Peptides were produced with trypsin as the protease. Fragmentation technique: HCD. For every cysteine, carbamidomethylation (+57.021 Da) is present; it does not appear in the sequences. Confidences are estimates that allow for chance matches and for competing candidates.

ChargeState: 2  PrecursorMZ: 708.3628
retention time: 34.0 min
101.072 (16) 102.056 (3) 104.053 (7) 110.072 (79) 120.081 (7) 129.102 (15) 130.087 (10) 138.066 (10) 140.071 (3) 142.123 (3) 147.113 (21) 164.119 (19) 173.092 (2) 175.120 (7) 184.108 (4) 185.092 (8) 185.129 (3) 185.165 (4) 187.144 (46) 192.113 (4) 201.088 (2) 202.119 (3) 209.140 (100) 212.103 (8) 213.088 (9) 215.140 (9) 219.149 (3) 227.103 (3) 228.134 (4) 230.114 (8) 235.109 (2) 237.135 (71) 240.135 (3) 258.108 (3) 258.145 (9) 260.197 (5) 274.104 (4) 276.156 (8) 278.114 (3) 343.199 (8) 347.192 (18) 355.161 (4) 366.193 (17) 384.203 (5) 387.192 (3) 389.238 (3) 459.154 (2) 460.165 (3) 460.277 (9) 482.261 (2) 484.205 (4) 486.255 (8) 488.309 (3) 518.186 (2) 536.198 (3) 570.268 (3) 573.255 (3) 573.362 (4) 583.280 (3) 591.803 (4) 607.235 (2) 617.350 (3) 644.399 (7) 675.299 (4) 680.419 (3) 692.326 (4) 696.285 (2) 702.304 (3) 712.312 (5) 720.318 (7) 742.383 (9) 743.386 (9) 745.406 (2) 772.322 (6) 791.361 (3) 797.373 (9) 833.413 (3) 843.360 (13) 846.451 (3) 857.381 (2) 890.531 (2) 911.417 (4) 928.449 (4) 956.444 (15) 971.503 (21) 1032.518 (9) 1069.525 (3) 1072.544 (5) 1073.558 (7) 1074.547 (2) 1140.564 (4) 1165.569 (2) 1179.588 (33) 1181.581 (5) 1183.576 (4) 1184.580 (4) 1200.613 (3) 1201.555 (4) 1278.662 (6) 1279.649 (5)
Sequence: HVFGESDALIAEK, probability 99%
Modified residues: none | Calculated mass: 1414.7092 Da | Precursor error: +1.3 ppm | Intensity explained: 56% | Cleavages seen: 10 of 12 | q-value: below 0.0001 | Stretches of unproven order: G4-E5, S6-D7
Fragment assignments: 102.06: imm(E); 110.07: imm(H); 120.08: imm(F); 129.10: y1-H2O; 130.09: y1-NH3; 147.11: y1; 173.09: internal AE-CO; 185.13: internal AL; 201.09: internal AE; 209.14: a2; 237.14: b2; 258.15: y2-H2O; 274.10: internal GES; 276.16: y2; 347.19: y3; 366.19: b3-H2O; 384.20: b3; 460.28: y4; 570.27: b5; 573.36: y5; 644.40: y6; 772.32: b7; 843.36: b8; 846.45: y8; 928.45: a9; 956.44: b9; 1032.52: y10; 1069.53: b10; 1140.56: b11; 1179.59: y11; 1278.66: y12